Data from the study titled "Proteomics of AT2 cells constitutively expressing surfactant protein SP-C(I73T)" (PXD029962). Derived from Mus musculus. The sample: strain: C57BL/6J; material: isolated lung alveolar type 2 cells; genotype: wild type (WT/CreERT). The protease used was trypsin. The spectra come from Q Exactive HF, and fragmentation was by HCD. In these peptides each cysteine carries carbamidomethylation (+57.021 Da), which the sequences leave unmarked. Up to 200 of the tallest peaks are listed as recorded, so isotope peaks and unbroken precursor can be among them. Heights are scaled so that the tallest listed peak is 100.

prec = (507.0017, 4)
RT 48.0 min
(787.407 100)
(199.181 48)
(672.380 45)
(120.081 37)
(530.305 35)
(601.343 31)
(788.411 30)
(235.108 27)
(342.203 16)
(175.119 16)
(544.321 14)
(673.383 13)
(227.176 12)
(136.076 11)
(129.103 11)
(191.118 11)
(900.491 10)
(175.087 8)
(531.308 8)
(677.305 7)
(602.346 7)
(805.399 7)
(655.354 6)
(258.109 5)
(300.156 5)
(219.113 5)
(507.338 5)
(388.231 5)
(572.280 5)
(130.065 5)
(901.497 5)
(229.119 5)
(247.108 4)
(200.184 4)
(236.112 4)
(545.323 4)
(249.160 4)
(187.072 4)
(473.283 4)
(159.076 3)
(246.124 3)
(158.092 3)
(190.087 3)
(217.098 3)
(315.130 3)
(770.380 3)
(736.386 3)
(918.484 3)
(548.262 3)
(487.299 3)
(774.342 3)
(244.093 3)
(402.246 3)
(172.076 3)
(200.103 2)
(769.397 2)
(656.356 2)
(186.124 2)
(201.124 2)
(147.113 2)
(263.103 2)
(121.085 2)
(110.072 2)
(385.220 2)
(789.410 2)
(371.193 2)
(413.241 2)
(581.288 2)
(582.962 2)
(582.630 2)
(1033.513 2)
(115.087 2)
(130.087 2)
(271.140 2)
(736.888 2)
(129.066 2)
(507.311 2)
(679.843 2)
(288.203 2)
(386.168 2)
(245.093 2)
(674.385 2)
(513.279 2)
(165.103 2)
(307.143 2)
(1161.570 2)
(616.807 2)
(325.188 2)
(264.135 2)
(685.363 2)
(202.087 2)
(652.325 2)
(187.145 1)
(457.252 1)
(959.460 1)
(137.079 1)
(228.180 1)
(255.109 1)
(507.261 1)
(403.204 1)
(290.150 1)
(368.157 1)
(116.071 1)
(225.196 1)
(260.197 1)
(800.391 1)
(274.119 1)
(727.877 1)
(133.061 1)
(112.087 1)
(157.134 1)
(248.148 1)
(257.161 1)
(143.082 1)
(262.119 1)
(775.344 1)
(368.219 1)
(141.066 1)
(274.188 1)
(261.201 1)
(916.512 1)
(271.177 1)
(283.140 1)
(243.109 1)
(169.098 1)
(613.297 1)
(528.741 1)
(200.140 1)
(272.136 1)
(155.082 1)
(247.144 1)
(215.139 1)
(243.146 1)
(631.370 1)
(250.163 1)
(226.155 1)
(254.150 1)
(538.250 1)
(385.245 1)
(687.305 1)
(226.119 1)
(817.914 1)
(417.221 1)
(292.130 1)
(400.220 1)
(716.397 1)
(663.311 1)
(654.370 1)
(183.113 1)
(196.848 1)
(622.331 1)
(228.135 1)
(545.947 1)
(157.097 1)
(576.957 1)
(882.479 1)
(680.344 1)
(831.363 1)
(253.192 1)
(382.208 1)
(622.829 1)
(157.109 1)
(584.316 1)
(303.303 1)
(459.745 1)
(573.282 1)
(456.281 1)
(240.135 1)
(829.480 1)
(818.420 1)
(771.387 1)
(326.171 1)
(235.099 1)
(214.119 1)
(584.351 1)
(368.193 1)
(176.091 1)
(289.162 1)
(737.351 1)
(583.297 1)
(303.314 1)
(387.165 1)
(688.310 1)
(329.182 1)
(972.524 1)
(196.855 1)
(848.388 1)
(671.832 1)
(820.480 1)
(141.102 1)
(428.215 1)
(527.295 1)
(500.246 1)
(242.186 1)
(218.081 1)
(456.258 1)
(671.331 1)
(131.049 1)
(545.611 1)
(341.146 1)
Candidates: {"DFQYIDRDGKDQGVNVR": "99%"}
Molecular formula: C86H133N27O30
Error: +3.2 ppm
Backbone bonds with an ion: 13 of 16
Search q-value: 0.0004
Protein match: Epsin-3 (Epn3, Q91W69)
Position in protein: 108-124
Observed mass: 2023.978 Da
Residues whose order the peaks leave open: D1-F2, R7-D8, G9-K10
What each peak is: R-NH3 immonium (112.087), F immonium (120.081), F immonium isotope (121.085), internal-GV-CO (129.103), Y immonium (136.076), Y immonium isotope (137.079), internal-GV (157.097), y1-H2O (157.109), y1-NH3 (158.092), y1 (175.119), internal-GK (186.124), internal-ID-CO (201.124), internal-VN (214.119), internal-ID (229.119), a2 (235.108), a2 isotope (236.112), internal-DQ (244.093), b2-H2O (245.093), y2-NH3 (257.161), b2 (263.103), internal-QY-CO (264.135), internal-GVN (271.140), internal-DR (272.136), y2 (274.188), internal-QY (292.130), internal-IDR (385.220), internal-DRD (387.165), y3 (388.231), internal-RDGK (457.252), y4 (487.299), internal-IDRD (500.246), y5-NH3 (527.295), y5 (544.321), y5 isotope (545.323), y14^3+ (545.611), y14^3+ isotope (545.947), y11^2+ (622.331), y11^2+ isotope (622.829), y6-NH3 (655.354), y6-NH3 isotope (656.356), y12-NH3^2+ (671.331), y12-NH3^2+ isotope (671.832), y6 (672.380), y6 isotope (673.383), y6 2nd isotope (674.385), b11^2+ (677.305), y12^2+ (679.843), y12^2+ isotope (680.344), y13-NH3^2+ (727.877), y13^2+ (736.386), y13^2+ isotope (736.888), y7-H2O (769.397), y7-NH3 (770.380), y7-NH3 isotope (771.387), y7 (787.407), y7 isotope (788.411), y7 2nd isotope (789.410), y14^2+ (817.914), y14^2+ isotope (818.420), y9 (972.524)
Probably co-isolated: LLDAAGANLR, 2+, precursor 507.29. Ions: b2 (227.176), y2 (288.203), b3 (342.203), y3 (402.246), b4 (413.241), y4 (473.283), y5 (530.305), y6 (601.343), y9 (900.491)